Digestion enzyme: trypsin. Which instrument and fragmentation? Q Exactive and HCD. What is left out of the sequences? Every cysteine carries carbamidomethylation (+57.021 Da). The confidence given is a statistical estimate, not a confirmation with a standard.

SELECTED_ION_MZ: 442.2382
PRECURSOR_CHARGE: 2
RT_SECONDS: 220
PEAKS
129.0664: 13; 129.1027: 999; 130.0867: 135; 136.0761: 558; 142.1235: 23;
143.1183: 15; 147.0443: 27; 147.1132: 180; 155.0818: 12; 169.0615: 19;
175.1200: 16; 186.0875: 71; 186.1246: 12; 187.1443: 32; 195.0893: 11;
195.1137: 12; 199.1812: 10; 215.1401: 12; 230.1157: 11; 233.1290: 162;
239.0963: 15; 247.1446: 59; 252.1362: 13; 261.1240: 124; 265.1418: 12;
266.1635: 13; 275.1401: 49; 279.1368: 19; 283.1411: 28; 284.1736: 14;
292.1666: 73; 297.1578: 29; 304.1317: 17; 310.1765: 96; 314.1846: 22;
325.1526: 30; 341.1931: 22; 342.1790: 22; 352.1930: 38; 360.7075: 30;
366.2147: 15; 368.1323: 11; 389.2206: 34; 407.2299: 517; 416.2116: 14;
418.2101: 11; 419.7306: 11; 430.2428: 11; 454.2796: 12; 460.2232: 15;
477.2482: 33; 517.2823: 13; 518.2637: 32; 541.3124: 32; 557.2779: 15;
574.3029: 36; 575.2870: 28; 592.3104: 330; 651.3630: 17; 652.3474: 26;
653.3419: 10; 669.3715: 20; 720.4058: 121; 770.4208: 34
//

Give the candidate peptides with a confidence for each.
YKGQPYK 99%

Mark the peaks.
m/z 129.1027: y1-H2O
m/z 130.0867: y1-NH3
m/z 136.0761: Imm-Y
m/z 147.1132: y1
m/z 186.0875: int(GQ)
m/z 186.1246: int(KG)
m/z 233.1290: int(PY-CO)
m/z 261.1240: int(PY)
m/z 275.1401: b2-NH3
m/z 279.1368: b5-NH3(2+)
m/z 283.1411: int(GQP)
m/z 292.1666: b2
m/z 310.1765: y2
m/z 314.1846: int(KGQ)
m/z 352.1930: y6-NH3(2+)
m/z 360.7075: y6(2+)
m/z 389.2206: y3-H2O
m/z 407.2299: y3
m/z 460.2232: b4-NH3
m/z 477.2482: b4
m/z 517.2823: y4-H2O
m/z 518.2637: y4-NH3
m/z 557.2779: b5-NH3
m/z 574.3029: b5
m/z 575.2870: y5-NH3
m/z 592.3104: y5
m/z 720.4058: y6

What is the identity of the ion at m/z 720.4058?
m/z 720.4058 corresponds to y6, i.e. the last 6 residues (KGQPYK), charge 1+.

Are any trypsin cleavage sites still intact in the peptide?
missed=1; after K2.

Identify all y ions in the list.
y1, y2, y3, y5 and y6.

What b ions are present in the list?
b2, b4 and b5.